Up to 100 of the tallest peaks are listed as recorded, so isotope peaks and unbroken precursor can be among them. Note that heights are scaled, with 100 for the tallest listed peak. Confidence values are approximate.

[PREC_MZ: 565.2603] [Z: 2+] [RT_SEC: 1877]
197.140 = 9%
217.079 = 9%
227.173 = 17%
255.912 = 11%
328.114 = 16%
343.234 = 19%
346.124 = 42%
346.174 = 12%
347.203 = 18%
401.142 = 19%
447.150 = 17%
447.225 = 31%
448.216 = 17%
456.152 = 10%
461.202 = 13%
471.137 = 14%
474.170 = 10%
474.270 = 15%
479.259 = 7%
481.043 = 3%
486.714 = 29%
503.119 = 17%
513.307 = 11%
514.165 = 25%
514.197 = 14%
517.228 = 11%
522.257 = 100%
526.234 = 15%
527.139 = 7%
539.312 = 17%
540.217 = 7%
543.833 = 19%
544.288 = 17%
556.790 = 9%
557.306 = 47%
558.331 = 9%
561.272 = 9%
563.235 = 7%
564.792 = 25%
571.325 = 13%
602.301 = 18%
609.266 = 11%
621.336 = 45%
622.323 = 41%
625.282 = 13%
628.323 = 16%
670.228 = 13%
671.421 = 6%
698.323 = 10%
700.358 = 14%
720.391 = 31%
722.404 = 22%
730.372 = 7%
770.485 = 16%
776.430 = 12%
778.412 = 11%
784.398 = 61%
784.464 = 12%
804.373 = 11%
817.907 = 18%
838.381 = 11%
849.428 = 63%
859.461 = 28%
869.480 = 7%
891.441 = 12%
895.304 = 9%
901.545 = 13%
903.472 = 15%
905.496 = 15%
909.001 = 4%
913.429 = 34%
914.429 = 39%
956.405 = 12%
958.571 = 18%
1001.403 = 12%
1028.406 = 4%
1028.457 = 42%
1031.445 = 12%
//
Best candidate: TDEYVDM(ox)LK (confident)
Monoisotopic mass: 1128.5009 Da; Mass error: +4.6 ppm; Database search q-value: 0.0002; Organism: Flavobacterium johnsoniae; Precursor neutral mass: 1128.506 Da; Residues the ladder does not order: Y4-V5, D6-K9
Annotation: y4 (522.257) | y6 (784.398) | y7 (913.429) | y8 (1028.457) | b2 (217.079) | b3 (346.124) | y3-64 (343.234) | y6-64 (720.391) | y7-64 (849.428) | y7-18^2 (448.216) | b3-18 (328.114) | y7 M+1 (914.429)

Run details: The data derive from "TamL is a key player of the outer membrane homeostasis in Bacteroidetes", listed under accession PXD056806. Sample species: Flavobacterium johnsoniae. Sample conditions: medium: CYE medium. The proteins were cleaved with trypsin. For these measurements the instrument was timsTOF Pro.